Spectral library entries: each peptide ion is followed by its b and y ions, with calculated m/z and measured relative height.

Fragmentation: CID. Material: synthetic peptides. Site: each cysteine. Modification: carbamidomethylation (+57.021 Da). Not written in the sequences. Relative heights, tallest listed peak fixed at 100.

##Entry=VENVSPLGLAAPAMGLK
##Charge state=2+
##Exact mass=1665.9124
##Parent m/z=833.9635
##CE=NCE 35
peak	peak_mz	int	label
1	1138.665	100	y12
2	616.349	47	y6
3	1225.697	46	y13
4	758.423	37	y8
5	687.386	36	y7
6	1051.578	30	b11
7	529.262	24	b5
8	928.528	23	y10
9	980.541	18	b10
10	909.504	17	b9
11	739.398	14	b7
12	719.908	12	y15 2+
13	796.420	11	b8
14	442.230	10	b4
15	871.507	9	y9
16	569.836	8	y12 2+
17	343.161	7	b3
18	613.352	7	y13 2+
19	1350.709	6	b14
20	1520.814	5	b16
21	1041.613	5	y11
22	1324.766	4	y14
23	662.886	4	y14 2+
24	784.429	4	y16 2+
25	1219.668	4	b13
26	626.314	3	b6
27	317.218	3	y3
28	448.259	3	y4
29	519.296	2	y5
30	521.310	2	y11 2+
31	1148.631	2	b12
32	1407.730	2	b15
33	436.257	2	y9 2+
34	1438.809	1	y15
35	260.197	1	y2

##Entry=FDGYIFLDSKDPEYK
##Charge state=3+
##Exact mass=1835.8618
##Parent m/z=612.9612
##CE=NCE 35
peak	peak_mz	int	label
1	787.891	100	y13 2+
2	677.848	43	y11 2+
3	845.404	24	y14 2+
4	845.885	24	b14 2+
5	621.306	14	y10 2+
6	536.271	14	y4
7	263.103	8	b2
8	651.298	8	y5
9	651.306	8	b11 2+
10	759.380	6	y12 2+
11	310.176	5	y2
12	433.716	4	y7 2+
13	764.354	4	b13 2+
14	547.772	3	y9 2+
15	596.271	3	b5
16	483.187	2	b4
17	491.230	2	y8 2+
18	320.124	2	b3
19	971.451	1	b8
20	981.452	1	y8
21	743.340	1	b6
22	866.425	1	y7
23	779.393	1	y6
24	856.424	1	b7
25	439.219	1	y3
26	1301.605	1	b11
27	390.200	1	y6 2+
28	326.153	1	y5 2+
29	1094.536	1	y9
30	268.639	1	y4 2+
31	699.832	1	b12 2+
32	1058.483	1	b9
33	1241.605	1	y10
34	1186.578	1	b10
35	1527.700	1	b13
36	220.113	1	y3 2+

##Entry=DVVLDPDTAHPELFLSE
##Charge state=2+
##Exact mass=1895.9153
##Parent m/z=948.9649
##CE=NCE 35
peak	peak_mz	int	label
1	1355.648	100	y12
2	831.922	60	b15 2+
3	875.438	48	b16 2+
4	1470.675	45	y13
5	841.917	38	y15 2+
6	792.383	30	y14 2+
7	775.380	24	b14 2+
8	542.282	20	b5
9	314.171	16	b3
10	1549.753	13	b14
11	834.424	12	y7
12	1583.759	11	y14
13	1662.837	11	b15
14	1143.568	11	y10
15	1402.685	10	b13
16	427.255	9	b4
17	1063.505	9	b10
18	678.328	9	y12 2+
19	971.483	8	y8
20	926.447	7	b9
21	1042.520	4	y9
22	495.245	4	y4
23	735.841	4	y13 2+
24	348.177	4	y3
25	1289.601	3	b12
26	1258.595	3	y11
27	855.409	3	b8
28	754.362	2	b7
29	608.329	1	y5
30	737.372	1	y6
31	891.451	1	y16 2+
32	701.846	1	b13 2+
33	1682.827	1	y15
34	639.335	1	b6
35	572.288	1	y10 2+
36	645.304	1	b12 2+
37	629.801	1	y11 2+
38	1160.558	1	b11
39	1749.869	1	b16
40	486.245	1	y8 2+
41	532.256	1	b10 2+

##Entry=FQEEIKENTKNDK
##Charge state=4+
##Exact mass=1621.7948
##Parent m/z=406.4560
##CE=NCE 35
peak	peak_mz	int	label
1	363.868	100	y9 3+
2	449.897	38	y11 3+
3	492.583	30	y12 3+
4	492.904	30	b12 3+
5	276.134	17	b2
6	488.757	12	y8 2+
7	534.219	9	b4
8	609.820	5	y10 2+
9	545.299	5	y9 2+
10	376.183	5	y3
11	424.709	4	y7 2+
12	147.113	4	y1
13	360.188	3	y6 2+
14	388.203	2	b6 2+
15	674.341	1	y11 2+
16	504.278	1	y4
17	303.166	1	y5 2+
18	326.173	1	y8 3+
19	647.304	1	b5
20	416.547	1	b10 3+
21	509.746	1	b8 2+
22	240.461	1	y6 3+
23	605.325	1	y5
24	560.269	1	b9 2+
25	252.642	1	y4 2+
26	848.411	1	y7
27	262.140	1	y2
28	454.561	1	b11 3+
29	719.368	1	y6
30	624.317	1	b10 2+
31	188.595	1	y3 2+
32	681.338	1	b11 2+
33	283.475	1	y7 3+
34	775.398	1	b6
35	904.441	1	b7

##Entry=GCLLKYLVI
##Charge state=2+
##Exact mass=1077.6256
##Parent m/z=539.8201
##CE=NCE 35
peak	peak_mz	int	label
1	474.273	100	b8 2+
2	947.538	47	b8
3	511.309	22	y8 2+
4	848.470	16	b7
5	748.497	8	y6
6	424.739	7	b7 2+
7	444.228	7	b4
8	231.170	6	y2
9	635.413	6	y5
10	331.143	6	b3
11	861.581	5	y7
12	507.318	5	y4
13	572.323	4	b5
14	218.059	2	b2
15	431.294	2	y7 2+
16	368.197	1	b6 2+
17	735.386	1	b6
18	344.254	1	y3

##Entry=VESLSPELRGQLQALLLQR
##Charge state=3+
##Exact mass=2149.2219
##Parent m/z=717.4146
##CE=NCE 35
peak	peak_mz	int	label
1	817.989	100	y14 2+
2	961.563	92	y17 2+
3	861.505	62	y15 2+
4	704.941	8	y12 2+
5	811.449	7	b15 2+
6	642.430	7	y5
7	867.991	7	b16 2+
8	529.346	6	y4
9	754.907	6	b14 2+
10	416.262	5	y3
11	841.525	5	y7
12	516.266	5	b5
13	229.118	4	b2
14	1026.084	4	y18 2+
15	924.533	4	b17 2+
16	648.399	3	y11 2+
17	655.359	3	b12 2+
18	316.150	3	b3
19	598.817	2	b11 2+
20	954.609	2	y8
21	713.467	2	y6
22	769.462	2	y13 2+
23	429.234	2	b4
24	303.178	1	y2
25	570.348	1	y10 2+
26	477.808	1	y8 2+
27	1011.547	1	b9
28	855.446	1	b8
29	421.266	1	y7 2+
30	1309.711	1	b12
31	1196.627	1	b11
32	613.319	1	b6
33	506.277	1	b9 2+
34	1139.690	1	y10
35	742.362	1	b7
36	1082.668	1	y9
37	1068.568	1	b10
38	534.788	1	b10 2+
39	357.237	1	y6 2+
40	1295.791	1	y11
41	1508.807	1	b14
42	265.176	1	y4 2+
43	208.634	1	y3 2+
44	1621.891	1	b15
45	1634.970	1	y14

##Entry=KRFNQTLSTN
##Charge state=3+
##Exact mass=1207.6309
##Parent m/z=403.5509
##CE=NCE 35
peak	peak_mz	int	label
1	538.796	100	b9 2+
2	488.272	17	b8 2+
3	444.756	11	b7 2+
4	133.061	9	y1
5	234.108	3	y2
6	388.214	1	b6 2+
7	321.140	1	y3
8	273.661	1	b4 2+
9	285.203	1	b2
10	434.225	1	y4
11	546.315	1	b4
12	337.690	1	b5 2+
13	535.272	1	y5
14	663.331	1	y6
15	775.421	1	b6
16	674.373	1	b5
17	888.505	1	b7
18	143.105	1	b2 2+
19	975.537	1	b8

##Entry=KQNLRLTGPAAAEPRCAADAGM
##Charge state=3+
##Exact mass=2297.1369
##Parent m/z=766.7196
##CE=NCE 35
peak	peak_mz	int	label
1	1075.050	100	b21 2+
2	675.878	96	b13 2+
3	1046.539	88	b20 2+
4	1011.021	87	b19 2+
5	948.403	74	y9
6	1085.528	55	y21 2+
7	1077.445	44	y10
8	953.507	43	b18 2+
9	611.357	33	b12 2+
10	575.838	31	b11 2+
11	1021.499	23	y20 2+
12	917.989	17	b17 2+
13	1148.482	14	y11
14	540.320	10	b10 2+
15	474.705	9	y9 2+
16	610.263	8	y12 2+
17	695.249	7	y7
18	1219.519	7	y12
19	640.389	7	b5
20	907.935	7	y18 2+
21	504.801	7	b9 2+
22	911.542	6	b8
23	802.455	6	b15 2+
24	1350.749	6	b13
25	964.477	5	y19 2+
26	1150.669	5	b11
27	854.521	4	b7
28	724.404	4	b14 2+
29	1079.632	4	b10
30	1221.706	4	b12
31	427.764	4	b7 2+
32	851.350	3	y8
33	1008.595	3	b9
34	456.275	3	b8 2+
35	464.181	3	y5
36	753.473	3	b6
37	278.117	2	y3
38	393.144	2	y4
39	574.745	2	y11 2+
40	539.226	2	y10 2+
41	1290.557	2	y13
42	484.288	1	b4
43	377.240	1	b6 2+
44	1444.631	1	y15
45	1387.609	1	y14
46	426.179	1	y8 2+
47	371.204	1	b3
48	257.161	1	b2
49	773.343	1	y16 2+

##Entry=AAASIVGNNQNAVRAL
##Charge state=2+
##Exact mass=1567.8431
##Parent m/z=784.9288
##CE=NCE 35
peak	peak_mz	int	label
1	683.863	100	b14 2+
2	1056.554	95	y10
3	719.381	81	b15 2+
4	359.240	66	y3
5	1155.623	55	y11
6	1210.617	51	b13
7	458.309	27	y4
8	1111.549	20	b12
9	999.533	20	y9
10	643.389	19	y6
11	513.303	18	b6
12	529.346	16	y5
13	885.490	15	y8
14	926.469	11	b10
15	771.447	11	y7
16	713.892	11	y14 2+
17	678.373	10	y13 2+
18	1040.512	10	b11
19	414.235	10	b5
20	570.325	7	b7
21	578.315	5	y11 2+
22	1268.707	4	y12
23	634.857	4	y12 2+
24	798.410	3	b9
25	301.151	1	b4
26	749.410	1	y15 2+
27	1355.739	1	y13
28	528.781	1	y10 2+
29	1437.756	1	b15
30	1366.719	1	b14
31	500.270	1	y9 2+
32	1426.776	1	y14

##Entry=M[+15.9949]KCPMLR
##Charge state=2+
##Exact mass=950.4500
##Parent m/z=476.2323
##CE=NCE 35
peak	peak_mz	int	label
1	676.327	100	y5
2	516.296	89	y4
3	436.168	46	b3
4	276.138	26	b2
5	419.243	12	y3
6	804.422	9	y6
7	175.119	8	y1
8	777.346	7	b6
9	402.715	7	y6 2+
10	389.176	5	b6 2+
11	338.667	5	y5 2+
12	288.203	4	y2
13	664.262	2	b5
14	533.221	2	b4
15	332.634	1	b5 2+
16	267.114	1	b4 2+

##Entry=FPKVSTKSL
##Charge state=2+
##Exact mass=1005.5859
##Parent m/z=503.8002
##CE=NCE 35
peak	peak_mz	int	label
1	438.253	100	b8 2+
2	381.740	87	y7 2+
3	430.266	57	y8 2+
4	788.466	56	b7
5	394.737	52	b7 2+
6	373.223	34	b3
7	634.377	25	y6
8	535.309	25	y5
9	762.472	24	y7
10	219.134	24	y2
11	472.292	22	b4
12	448.277	13	y4
13	660.372	12	b6
14	245.128	12	b2
15	559.324	6	b5
16	347.229	6	y3
17	859.525	5	y8
18	875.499	3	b8
19	280.166	1	b5 2+
20	268.158	1	y5 2+

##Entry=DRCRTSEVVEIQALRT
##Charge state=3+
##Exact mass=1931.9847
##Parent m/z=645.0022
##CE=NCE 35
peak	peak_mz	int	label
1	616.788	100	b10 2+
2	588.267	56	b4
3	588.346	56	y5
4	831.436	49	y14 2+
5	701.430	47	y6
6	737.359	41	b12 2+
7	830.473	39	y7
8	907.471	31	b15 2+
9	453.198	31	b7 2+
10	829.420	30	b14 2+
11	929.541	25	y8
12	622.846	22	y11 2+
13	460.288	21	y4
14	673.330	20	b11 2+
15	673.370	20	y12 2+
16	1028.610	17	y9
17	552.267	17	b9 2+
18	502.733	10	b8 2+
19	579.330	10	y10 2+
20	389.251	8	y3
21	751.420	6	y13 2+
22	388.677	6	b6 2+
23	294.637	6	b4 2+
24	294.677	6	y5 2+
25	276.167	5	y2
26	432.166	4	b3
27	272.135	4	b2
28	1244.684	4	y11
29	909.486	3	y15 2+
30	689.315	3	b5
31	351.219	3	y6 2+
32	1004.458	3	b8
33	1157.652	2	y10
34	1345.653	2	b11
35	1345.732	2	y12
36	345.161	2	b5 2+
37	465.274	1	y8 2+
38	195.129	1	y3 2+
39	1103.526	1	b9

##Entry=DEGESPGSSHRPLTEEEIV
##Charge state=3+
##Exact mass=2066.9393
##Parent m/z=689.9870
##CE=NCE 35
peak	peak_mz	int	label
1	975.937	100	b18 2+
2	919.395	73	b17 2+
3	976.963	28	y18 2+
4	912.442	24	y17 2+
5	819.410	8	y15 2+
6	775.894	4	y14 2+
7	672.247	3	b7
8	854.874	3	b16 2+
9	245.077	2	b2
10	675.308	2	b13 2+
11	883.931	2	y16 2+
12	231.170	1	y2
13	790.353	1	b15 2+
14	655.341	1	y11 2+
15	431.141	1	b4
16	489.255	1	y4
17	618.298	1	y5
18	618.766	1	b12 2+
19	725.831	1	b14 2+
20	518.173	1	b5
21	543.295	1	y9 2+
22	570.239	1	b11 2+
23	929.483	1	y8
24	302.098	1	b3
25	611.825	1	y10 2+
26	615.226	1	b6
27	759.279	1	b8
28	846.311	1	b9
29	727.368	1	y13 2+
30	719.346	1	y6
31	832.430	1	y7
32	492.189	1	b10 2+
33	983.370	1	b10
34	360.213	1	y3
35	1139.471	1	b11
36	1222.643	1	y10
37	1085.584	1	y9